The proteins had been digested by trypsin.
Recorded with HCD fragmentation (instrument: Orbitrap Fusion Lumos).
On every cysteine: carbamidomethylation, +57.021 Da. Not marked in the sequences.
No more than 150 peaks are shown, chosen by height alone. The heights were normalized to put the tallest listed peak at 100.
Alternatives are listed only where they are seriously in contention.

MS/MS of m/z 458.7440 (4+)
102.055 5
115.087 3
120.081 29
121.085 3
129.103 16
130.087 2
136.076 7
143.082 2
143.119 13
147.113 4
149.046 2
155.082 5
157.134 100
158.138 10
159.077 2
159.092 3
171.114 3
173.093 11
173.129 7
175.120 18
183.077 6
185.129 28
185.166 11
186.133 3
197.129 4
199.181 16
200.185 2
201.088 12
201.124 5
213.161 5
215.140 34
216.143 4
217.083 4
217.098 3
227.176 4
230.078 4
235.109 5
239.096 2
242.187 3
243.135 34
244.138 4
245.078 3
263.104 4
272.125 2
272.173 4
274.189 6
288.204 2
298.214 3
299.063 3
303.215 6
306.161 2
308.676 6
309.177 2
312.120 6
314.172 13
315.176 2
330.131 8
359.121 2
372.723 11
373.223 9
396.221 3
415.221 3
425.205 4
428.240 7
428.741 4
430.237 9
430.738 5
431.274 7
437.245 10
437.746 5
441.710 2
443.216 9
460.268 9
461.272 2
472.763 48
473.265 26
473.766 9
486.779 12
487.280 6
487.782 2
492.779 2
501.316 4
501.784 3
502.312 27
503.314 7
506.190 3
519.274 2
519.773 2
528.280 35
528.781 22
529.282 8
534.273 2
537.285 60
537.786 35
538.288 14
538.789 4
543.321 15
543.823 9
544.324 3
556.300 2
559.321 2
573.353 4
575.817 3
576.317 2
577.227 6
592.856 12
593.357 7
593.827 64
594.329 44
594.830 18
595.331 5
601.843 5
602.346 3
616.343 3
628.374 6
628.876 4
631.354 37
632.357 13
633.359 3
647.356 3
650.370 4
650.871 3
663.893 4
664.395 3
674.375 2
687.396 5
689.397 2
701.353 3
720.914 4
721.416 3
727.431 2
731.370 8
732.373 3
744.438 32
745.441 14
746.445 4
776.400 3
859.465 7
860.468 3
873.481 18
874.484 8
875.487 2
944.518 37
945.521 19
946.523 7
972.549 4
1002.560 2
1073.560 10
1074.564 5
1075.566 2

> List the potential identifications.
1. FDENAAVIIKDDKTPR: 0.99

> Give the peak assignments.
120.08 imm F; 175.12 y1; 543.32 y9++; 592.86 y10++; 486.78 y8++; 430.24 y7++; 543.82 y9++ iso1; 731.37 y6; 593.36 y10++ iso1; 859.47 y7; 577.23 b5; 487.28 y8++ iso1; 628.37 y11++; 308.68 y5++; 235.11 a2; 102.06 imm E; 430.74 y7++ iso1; 263.10 b2; 272.17 y2; 720.91 y13++; 501.32 y4; 663.89 y12++; 972.55 y8; 628.88 y11++ iso1; 860.47 y7 iso1; 506.19 b4; 544.32 y9++ iso2; 732.37 y6 iso1; 121.09 imm F iso1; 664.40 y12++ iso1; 616.34 y5; 721.42 y13++ iso1; 487.78 y8++ iso2; 309.18 y5++ iso1
Likely co-fragmented peptide: ALIEAELEAQKR (3+), giving 185.13 b2; 298.21 b3; 303.22 y2; 431.27 y3; 502.31 y4; 631.35 y5; 744.44 y6; 873.48 y7; 944.52 y8; 1073.56 y9